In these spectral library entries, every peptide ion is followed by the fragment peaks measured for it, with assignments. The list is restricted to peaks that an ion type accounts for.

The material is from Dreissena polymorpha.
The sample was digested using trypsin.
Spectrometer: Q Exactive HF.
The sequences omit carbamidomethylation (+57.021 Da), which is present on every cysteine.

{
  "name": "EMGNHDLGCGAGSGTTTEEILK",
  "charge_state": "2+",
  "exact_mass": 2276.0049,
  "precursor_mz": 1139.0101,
  "productMz": [231.097,242.186,253.093,259.091,260.197,360.140,373.278,502.322,541.219,551.204,569.210,666.224,684.240,769.328,779.310,780.303,797.317,836.331,854.345,923.433,991.529,1124.413,1130.007,1135.575,1142.434,1263.638,1423.665,1480.684,1593.774],
  "ab": [11.0,14.0,15.4,13.2,100.0,15.1,21.5,43.3,18.6,15.0,41.5,74.6,60.2,15.6,40.3,19.5,79.0,15.9,35.5,18.3,15.7,17.3,57.5,60.2,49.2,40.1,38.2,88.8,42.1],
  "assignment": ["internal TE","y2-H2O","internal HD","internal EE","y2","internal TEE","y3","y4","a5","b5-H2O","b5","b6-H2O","b6","a7","b7-H2O","b7-NH3","b7","b8-H2O","b8","y18^2+","y9","b11-H2O","precursor-H2O^2+","y11","b11","y13","y14","y15","y16"]
}
Match confidence: near certain, 99%

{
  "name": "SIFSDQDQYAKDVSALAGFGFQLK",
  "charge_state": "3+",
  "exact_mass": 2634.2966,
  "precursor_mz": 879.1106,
  "productMz": [185.128,187.107,200.139,201.123,207.114,235.108,242.149,244.092,244.130,260.197,276.134,313.188,332.124,333.156,348.193,350.134,370.244,371.232,372.150,388.254,478.191,480.223,535.322,592.345,739.413,796.435,867.472,980.555,1051.596,1138.634,1218.094,1352.731,1398.609,1480.804,1551.856],
  "ab": [15.7,5.1,6.8,60.9,9.6,15.5,19.7,25.7,5.1,23.4,5.4,6.4,5.0,22.7,14.0,6.1,15.2,24.7,5.2,12.9,12.0,13.2,17.9,31.3,21.9,100.0,80.2,32.1,15.3,49.2,6.3,10.2,12.6,5.6,6.5],
  "assignment": ["internal AL","internal VS","internal AK","b2","internal FS-CO","internal FS","internal QL","internal DQ","internal KD","y2","internal FQ","internal ALAG","internal FSD-H2O","internal GFQ","b3","internal FSD","y3-H2O","y3-NH3","internal QDQ","y3","internal FSDQ","internal FGFQ","y4","y5","y6","y7","y8","y9","y10","y11","y22^2+","y13","b12","y14","y15"]
}
Match confidence: near certain, 99%

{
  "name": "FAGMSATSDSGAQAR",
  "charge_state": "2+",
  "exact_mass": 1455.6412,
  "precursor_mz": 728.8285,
  "productMz": [104.053,112.087,120.081,161.073,175.118,189.069,191.118,219.079,219.113,246.155,276.102,276.134,445.257,502.274,589.303,704.332,773.357,791.364,892.412,945.448,963.446,1032.472,1050.480,1181.523,1238.539],
  "ab": [7.0,2.4,60.8,3.7,18.9,15.8,32.0,3.8,41.5,2.7,9.7,100.0,2.1,9.1,58.4,22.3,2.5,47.5,74.1,7.0,45.7,10.4,87.7,4.1,28.1],
  "assignment": ["imm(M)","imm(R-NH3)","imm(F)","internal GM-CO","y1","internal GM","a2","internal MS","b2","y2","internal GMS","b3","y4","y5","y6","y7","y8-H2O","y8","y9","y10-H2O","y10","y11-H2O","y11","y12","y13"]
}
Match confidence: near certain, 99%